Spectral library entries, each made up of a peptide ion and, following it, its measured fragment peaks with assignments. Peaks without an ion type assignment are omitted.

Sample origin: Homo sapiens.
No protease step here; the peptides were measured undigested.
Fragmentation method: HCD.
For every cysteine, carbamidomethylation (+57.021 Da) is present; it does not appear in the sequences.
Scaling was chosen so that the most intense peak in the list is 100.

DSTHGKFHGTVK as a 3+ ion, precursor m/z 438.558
- 129.102/45 (y1-H2O)
- 130.086/26 (y1-NH3)
- 147.113/33 (y1)
- 175.072/19 (a2)
- 203.067/13 (b2)
- 271.158/18 (y5^2+)
- 286.103/15 (b3-H2O)
- 344.694/12 (y6^2+)
- 371.204/28 (y10^3+)
- 395.199/12 (HGTV internal)
- 400.215/57 (y11^3+)
- 404.251/26 (y4)
- 432.557/100 (precursor-H2O^3+)
- 455.711/19 (b8^2+)
- 505.780/58 (y9^2+)
- 534.747/15 (b10^2+)
- 556.304/30 (y10^2+)
- 575.275/23 (b11-H2O^2+)
- 584.280/46 (b11^2+)
Reliability: confident, 99%

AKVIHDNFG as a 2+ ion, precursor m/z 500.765
- 120.081/60 (imm F)
- 200.139/80 (b2)
- 223.108/65 (y2)
- 299.208/27 (b3)
- 381.201/16 (b7-NH3^2+)
- 389.714/39 (b7^2+)
- 412.292/26 (b4)
- 452.178/16 (y4)
- 454.735/27 (b8-NH3^2+)
- 463.248/69 (b8^2+)
- 465.246/58 (y8^2+)
- 491.759/24 (precursor-H2O^2+)
- 492.251/58 (precursor-NH3^2+)
- 549.351/30 (b5)
- 589.237/68 (y5)
- 664.377/18 (b6)
- 702.321/30 (y6)
- 761.396/21 (b7-NH3)
- 778.420/36 (b7)
- 801.391/100 (y7)
Reliability: confident, 99%

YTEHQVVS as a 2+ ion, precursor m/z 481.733
- 136.076/33 (imm Y)
- 187.108/4 (y2-H2O)
- 199.145/3 (VV internal)
- 205.119/33 (y2)
- 237.124/10 (a2)
- 265.119/8 (b2)
- 330.144/13 (b5^2+)
- 370.673/12 (b6-H2O^2+)
- 371.168/9 (b6-NH3^2+)
- 379.678/39 (b6^2+)
- 395.170/3 (EHQ internal)
- 415.216/46 (y4-NH3)
- 420.208/8 (b7-H2O^2+)
- 429.212/11 (b7^2+)
- 464.263/5 (HQVV internal)
- 472.729/8 (precursor-H2O^2+)
- 494.238/4 (EHQV internal)
- 496.219/3 (TEHQ internal)
- 531.223/4 (b4)
- 659.285/25 (b5)
- 698.352/3 (y6)
- 730.360/7 (a6)
- 740.346/6 (b6-H2O)
- 758.357/100 (b6)
- 799.405/4 (y7)
- 857.427/27 (b7)
Reliability: confident, 99%

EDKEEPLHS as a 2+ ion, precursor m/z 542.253
- 225.098/3 (y2-H2O)
- 243.109/15 (y2)
- 244.117/3 (y2 isotope)
- 355.162/2 (b3-H2O)
- 356.193/2 (y3)
- 411.211/2 (y7-H2O^2+)
- 411.705/2 (y7-NH3^2+)
- 420.217/12 (y7^2+)
- 453.246/11 (y4)
- 477.730/6 (y8^2+)
- 480.724/15 (b8-H2O^2+)
- 484.203/4 (b4-H2O)
- 489.730/17 (b8^2+)
- 502.215/2 (b4)
- 533.247/100 (precursor-H2O^2+)
- 564.277/3 (y5-H2O)
- 582.288/3 (y5)
- 613.247/4 (b5-H2O)
- 631.257/4 (b5)
- 693.321/2 (y6-H2O)
- 711.332/7 (y6)
- 823.386/10 (b7-H2O)
- 841.393/6 (b7)
Reliability: confident, 99%

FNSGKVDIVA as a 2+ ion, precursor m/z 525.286
- 120.081/43 (imm F)
- 189.124/37 (y2)
- 234.124/7 (a2)
- 245.092/12 (b2-NH3)
- 262.119/29 (b2)
- 374.685/7 (b7^2+)
- 422.714/6 (b8-NH3^2+)
- 431.227/14 (b8^2+)
- 480.761/6 (b9^2+)
- 516.281/7 (precursor-H2O^2+)
- 633.335/6 (b6)
- 701.422/6 (y7)
- 748.364/23 (b7)
- 788.453/24 (y8)
- 844.421/18 (b8-NH3)
- 861.448/100 (b8)
- 902.495/7 (y9)
- 960.517/8 (b9)
Reliability: confident, 99%

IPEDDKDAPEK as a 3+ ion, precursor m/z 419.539
- 129.103/6 (y1-H2O)
- 342.130/4 (PED internal)
- 373.209/4 (y3)
- 381.844/24 (y10^3+)
- 401.701/11 (y7^2+)
- 444.246/5 (y4)
- 455.214/3 (b4)
- 514.730/3 (y9-H2O^2+)
- 523.735/8 (y9^2+)
- 563.259/4 (y10-H2O^2+)
- 572.263/100 (y10^2+)
- 917.426/3 (y8)
Reliability: confident, 99%